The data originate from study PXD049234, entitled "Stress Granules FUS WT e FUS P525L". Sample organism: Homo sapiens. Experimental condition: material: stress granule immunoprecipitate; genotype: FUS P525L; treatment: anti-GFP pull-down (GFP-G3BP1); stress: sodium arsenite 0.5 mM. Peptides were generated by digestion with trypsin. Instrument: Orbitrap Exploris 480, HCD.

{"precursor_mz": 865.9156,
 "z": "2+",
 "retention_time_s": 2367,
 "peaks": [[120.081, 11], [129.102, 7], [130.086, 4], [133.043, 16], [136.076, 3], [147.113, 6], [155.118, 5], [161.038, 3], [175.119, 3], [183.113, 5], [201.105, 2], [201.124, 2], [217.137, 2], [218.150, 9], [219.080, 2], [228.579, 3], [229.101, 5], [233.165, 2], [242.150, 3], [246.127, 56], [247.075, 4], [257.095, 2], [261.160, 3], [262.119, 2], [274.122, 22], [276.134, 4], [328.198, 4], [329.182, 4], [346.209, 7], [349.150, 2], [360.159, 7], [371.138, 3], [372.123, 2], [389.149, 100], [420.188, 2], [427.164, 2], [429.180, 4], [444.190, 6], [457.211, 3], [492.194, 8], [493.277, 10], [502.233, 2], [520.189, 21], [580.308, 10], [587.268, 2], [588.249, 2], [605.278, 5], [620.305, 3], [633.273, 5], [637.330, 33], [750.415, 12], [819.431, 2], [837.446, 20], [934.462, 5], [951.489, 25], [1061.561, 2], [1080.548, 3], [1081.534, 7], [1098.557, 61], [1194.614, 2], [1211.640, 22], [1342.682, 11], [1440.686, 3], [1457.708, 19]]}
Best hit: C(cam)LDMIFNSIGSFQAK (99%)
Molecular formula: C76H119N19O23S2 | Calculated monoisotopic mass: 1729.8168 Da | Precursor mass error: -0.1 ppm | Intensity explained: 90% | Cleavages seen: 13 of 14 | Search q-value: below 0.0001 | Protein's organism: Homo sapiens
Fragment assignments:
- y1 +K, 147.113
- y2 +A, 218.150
- y3 +Q, 346.209
- y4 +F, 493.277
- y5 +S, 580.308
- y6 +G, 637.330
- y7 +I, 750.415
- y8 +S, 837.446
- y9 +N, 951.489
- y10 +F, 1098.557
- y11 +I, 1211.640
- y12 +M, 1342.682
- y13 +D, 1457.708
- b2 +C(cam)L, 274.122
- b3 +D, 389.149
- b4 +M, 520.189
- b5 +I, 633.273
- y1-H2O, 129.102
- y1-NH3, 130.086
- y2-NH3, 201.124
- y3-H2O, 328.198
- y3-NH3, 329.182
- y6-NH3, 620.305
- y8-H2O, 819.431
- y9-NH3, 934.462
- y10-H2O, 1080.548
- y10-NH3, 1081.534
- y11-NH3, 1194.614
- y13-NH3, 1440.686
- b3-H2O, 371.138
- a1, 133.043
- a2, 246.127
- a4, 492.194
- a5, 605.278
- internal DM-CO, 219.080
- internal IF-CO, 233.165
- internal DM, 247.075
- internal IF, 261.160
- internal FN, 262.119
- internal FQ, 276.134
- internal FNS, 349.150
- internal LDM, 360.159
- internal GSFQ, 420.188
- imm F, 120.081